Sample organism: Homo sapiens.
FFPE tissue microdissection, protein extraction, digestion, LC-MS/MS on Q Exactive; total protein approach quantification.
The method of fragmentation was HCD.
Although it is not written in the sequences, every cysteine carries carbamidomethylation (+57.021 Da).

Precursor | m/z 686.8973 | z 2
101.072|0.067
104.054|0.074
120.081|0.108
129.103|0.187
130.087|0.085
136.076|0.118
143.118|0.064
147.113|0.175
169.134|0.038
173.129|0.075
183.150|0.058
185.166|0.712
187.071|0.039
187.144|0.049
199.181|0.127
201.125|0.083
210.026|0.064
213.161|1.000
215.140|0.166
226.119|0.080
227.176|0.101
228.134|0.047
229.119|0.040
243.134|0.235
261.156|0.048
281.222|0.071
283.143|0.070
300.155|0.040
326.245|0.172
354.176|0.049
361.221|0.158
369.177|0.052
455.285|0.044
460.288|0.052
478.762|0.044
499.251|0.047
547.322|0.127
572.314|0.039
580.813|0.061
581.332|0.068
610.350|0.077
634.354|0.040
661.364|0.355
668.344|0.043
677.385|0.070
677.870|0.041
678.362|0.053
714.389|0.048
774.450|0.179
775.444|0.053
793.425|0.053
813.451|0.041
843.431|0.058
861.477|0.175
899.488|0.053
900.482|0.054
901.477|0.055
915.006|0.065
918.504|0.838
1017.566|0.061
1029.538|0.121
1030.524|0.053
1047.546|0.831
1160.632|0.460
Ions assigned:
int SI-CO: 173.129
a2+: 185.166
int EG: 187.071
int LI-CO: 199.181
int SI: 201.125
b2+: 213.161
int IE-CO: 215.140
int LI: 227.176
int IN: 228.134
int IE: 243.134
int IEG: 300.155
b3+: 326.245
y3+: 361.221
b4+: 455.285
y4+: 460.288
y5+: 547.322
y11++: 580.813
b6-H2O+: 581.332
y6+: 661.364
y7+: 774.450
y8+: 861.477
y9-NH3+: 901.477
y9+: 918.504
y10-H2O+: 1029.538
y10-NH3+: 1030.524
y10+: 1047.546
y11+: 1160.632
Sequence: VLIEGSINSVRVS (near certain)
Chemical formula: C59H105N17O20
Error: +5.7 ppm
Bond coverage: 9 of 12
From protein: Actin-related protein 2/3 complex subunit 4 (ARPC4, P59998)
Observed mass: 1371.780 Da